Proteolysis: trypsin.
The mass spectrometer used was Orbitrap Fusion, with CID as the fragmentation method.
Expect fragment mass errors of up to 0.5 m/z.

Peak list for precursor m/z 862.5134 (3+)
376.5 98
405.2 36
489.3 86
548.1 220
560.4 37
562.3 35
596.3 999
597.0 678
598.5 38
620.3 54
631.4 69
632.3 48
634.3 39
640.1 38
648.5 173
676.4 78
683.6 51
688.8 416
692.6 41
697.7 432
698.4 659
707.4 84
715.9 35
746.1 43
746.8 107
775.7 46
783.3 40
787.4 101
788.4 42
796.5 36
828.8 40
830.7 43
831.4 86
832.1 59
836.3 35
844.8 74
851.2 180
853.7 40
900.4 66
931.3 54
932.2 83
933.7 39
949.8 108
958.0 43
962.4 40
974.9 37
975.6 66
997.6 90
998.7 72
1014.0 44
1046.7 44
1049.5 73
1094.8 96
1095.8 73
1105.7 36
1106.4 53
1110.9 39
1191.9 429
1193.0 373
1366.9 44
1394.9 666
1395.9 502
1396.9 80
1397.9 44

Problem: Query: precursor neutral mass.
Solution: The calculation (m/z − 1.00728) × 3 returns 2584.518 Da.

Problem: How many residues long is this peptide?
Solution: Length: 20 residues.

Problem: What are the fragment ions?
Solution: y10^2 at 596.3, b10 at 1394.9, b10 iso1 at 1395.9, b10^2 at 697.7, y10 at 1191.9, y5 or b10-18^2 at 688.8, y10 iso1 at 1193.0, y9^2 at 548.1, b9^2 at 648.5, b15^2 at 949.8, b11^2 at 746.8, y6 at 787.4, y1 at 376.5, y9 at 1094.8, y8 at 997.6, y2 at 489.3, y9 iso1 at 1095.8, y8 iso1 at 998.7, y4 at 631.4, b6-18 at 975.6, y6 iso1 at 788.4, y3 at 560.4, b19^2 at 1105.7

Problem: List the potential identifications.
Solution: [TMT6plex]-SRPYLFSNTVPPPIVGAALK[TMT6plex], probability 0.99